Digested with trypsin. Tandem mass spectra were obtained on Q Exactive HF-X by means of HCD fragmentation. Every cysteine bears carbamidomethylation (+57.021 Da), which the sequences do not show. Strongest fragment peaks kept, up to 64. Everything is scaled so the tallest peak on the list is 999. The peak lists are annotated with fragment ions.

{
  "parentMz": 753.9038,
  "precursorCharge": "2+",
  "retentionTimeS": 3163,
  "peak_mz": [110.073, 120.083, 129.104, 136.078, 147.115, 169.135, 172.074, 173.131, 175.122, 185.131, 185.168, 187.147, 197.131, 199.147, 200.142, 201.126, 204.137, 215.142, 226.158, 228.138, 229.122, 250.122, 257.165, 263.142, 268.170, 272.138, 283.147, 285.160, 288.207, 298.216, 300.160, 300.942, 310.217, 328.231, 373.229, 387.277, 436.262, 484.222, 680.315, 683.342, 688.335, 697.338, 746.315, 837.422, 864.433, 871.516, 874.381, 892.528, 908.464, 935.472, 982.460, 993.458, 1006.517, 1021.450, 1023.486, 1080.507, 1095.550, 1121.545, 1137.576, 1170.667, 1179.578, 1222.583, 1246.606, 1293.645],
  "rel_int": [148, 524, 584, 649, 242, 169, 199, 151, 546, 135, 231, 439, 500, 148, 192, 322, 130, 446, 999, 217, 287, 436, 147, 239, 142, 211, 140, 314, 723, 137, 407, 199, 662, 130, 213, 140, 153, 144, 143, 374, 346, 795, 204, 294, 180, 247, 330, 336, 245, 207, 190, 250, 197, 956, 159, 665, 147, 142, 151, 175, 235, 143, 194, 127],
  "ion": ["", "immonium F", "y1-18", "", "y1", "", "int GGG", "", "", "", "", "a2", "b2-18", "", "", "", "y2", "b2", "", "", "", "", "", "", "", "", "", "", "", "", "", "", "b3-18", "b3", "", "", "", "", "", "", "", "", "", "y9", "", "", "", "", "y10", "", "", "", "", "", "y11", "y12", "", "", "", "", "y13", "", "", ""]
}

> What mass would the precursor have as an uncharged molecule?
It is 1505.793 Da, since (m/z − 1.00728) × 2 gives that value.

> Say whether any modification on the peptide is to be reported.
No.

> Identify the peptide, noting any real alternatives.
LTLVGDAGGGFDSLGK
Confidence: 0.99
Probably mixed in: RDPDFDQFPKFP (2+, m/z 754.87): 263.142 y2, 272.138 b2, 484.222 b4, 874.381 b7, 1021.450 b8, 1246.606 b10